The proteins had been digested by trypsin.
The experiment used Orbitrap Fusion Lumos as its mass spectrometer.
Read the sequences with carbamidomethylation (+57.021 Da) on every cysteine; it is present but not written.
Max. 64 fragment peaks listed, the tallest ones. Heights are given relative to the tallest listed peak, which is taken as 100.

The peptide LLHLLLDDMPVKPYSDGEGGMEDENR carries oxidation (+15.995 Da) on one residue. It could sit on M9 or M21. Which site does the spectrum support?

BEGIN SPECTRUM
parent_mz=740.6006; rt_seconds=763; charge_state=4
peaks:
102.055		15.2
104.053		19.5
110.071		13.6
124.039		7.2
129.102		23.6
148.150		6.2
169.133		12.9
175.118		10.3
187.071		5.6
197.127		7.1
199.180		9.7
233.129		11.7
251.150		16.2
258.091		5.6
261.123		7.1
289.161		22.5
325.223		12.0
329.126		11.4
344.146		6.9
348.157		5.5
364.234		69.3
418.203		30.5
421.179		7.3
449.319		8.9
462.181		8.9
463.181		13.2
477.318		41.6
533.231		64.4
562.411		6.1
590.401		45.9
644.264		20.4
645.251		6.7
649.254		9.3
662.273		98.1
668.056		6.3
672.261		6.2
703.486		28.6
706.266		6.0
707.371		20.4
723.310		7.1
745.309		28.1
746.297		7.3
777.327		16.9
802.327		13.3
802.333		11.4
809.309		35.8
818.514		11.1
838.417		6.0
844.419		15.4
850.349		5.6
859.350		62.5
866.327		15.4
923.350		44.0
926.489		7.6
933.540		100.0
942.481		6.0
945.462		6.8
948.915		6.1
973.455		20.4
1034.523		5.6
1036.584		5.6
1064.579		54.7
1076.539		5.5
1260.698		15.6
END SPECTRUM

M21 is the modified position, so the peptide reads LLHLLLDDMPVKPYSDGEGGM[Oxidation]EDENR. Fits M21, not M9: y6 at 809.309, y8 at 923.350 and b9 at 1064.579.

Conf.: very strong, 99%
Peak labels: 175.118 = y1 | 289.161 = y2 | 418.203 = y3 | 533.231 = y4 | 662.273 = y5 | 809.309 = y6 | 866.327 = y7 | 923.350 = y8 | 462.181 = y8^2+ | 850.349 = y15^2+ | 364.234 = b3 | 477.318 = b4 | 590.401 = b5 | 703.486 = b6 | 818.514 = b7 | 933.540 = b8 | 1064.579 = b9 | 1260.698 = b11 | 644.264 = y5-18 | 645.251 = y5-17 | 745.309 = y6-64 | 802.333 = y7-64 | 859.350 = y8-64 | 199.180 = a2 | 1036.584 = a9 | 169.133 = int(PV-28) | 187.071 = int(GE) | 197.127 = int(PV) | 233.129 = int(PY-28) | 251.150 = int(LH) | 261.123 = int(PY) | 325.223 = int(PVK) | 344.146 = int(LDD) | 348.157 = int(PYS) | 463.181 = int(PYSD) | 102.055 = immonium E | 104.053 = immonium M | 110.071 = immonium H